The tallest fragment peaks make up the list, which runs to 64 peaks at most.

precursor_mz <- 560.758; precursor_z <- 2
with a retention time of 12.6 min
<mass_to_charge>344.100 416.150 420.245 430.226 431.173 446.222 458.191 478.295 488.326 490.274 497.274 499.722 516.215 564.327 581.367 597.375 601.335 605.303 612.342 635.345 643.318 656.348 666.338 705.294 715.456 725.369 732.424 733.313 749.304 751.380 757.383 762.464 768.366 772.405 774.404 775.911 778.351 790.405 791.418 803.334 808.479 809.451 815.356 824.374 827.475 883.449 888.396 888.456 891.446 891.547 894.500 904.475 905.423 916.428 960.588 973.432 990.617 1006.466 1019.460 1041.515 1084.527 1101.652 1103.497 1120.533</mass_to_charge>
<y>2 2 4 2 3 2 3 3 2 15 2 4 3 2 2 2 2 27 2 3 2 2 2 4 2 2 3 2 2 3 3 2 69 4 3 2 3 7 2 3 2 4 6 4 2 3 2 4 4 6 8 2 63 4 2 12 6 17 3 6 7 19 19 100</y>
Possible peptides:
#1 NTHYDAIMR (99%)
Modified residues: none; Theoretical neutral mass: 1119.5131 Da; Backbone bonds with an ion: 6 of 8; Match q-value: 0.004; Organism: Homo sapiens; Neutral mass: 1119.501 Da; Stretches of unproven order: A6-I7, M8-R9
Fragment ions:
  416.150 int(HYD)
  490.274 y4
  516.215 b4
  605.303 y5
  768.366 y6
  815.356 b7
  888.396 y7-17
  905.423 y7
  1006.466 y8

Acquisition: Sample source (organism): Homo sapiens. Sample conditions: material: pleural effusion cells; clinical group: epithelioid malignant pleural mesothelioma; extract: HLA class I peptides (W6/32 immunoprecipitation). These peptides were analyzed without prior protease digestion. The peptides were measured on Bruker Daltonics timsTOF series.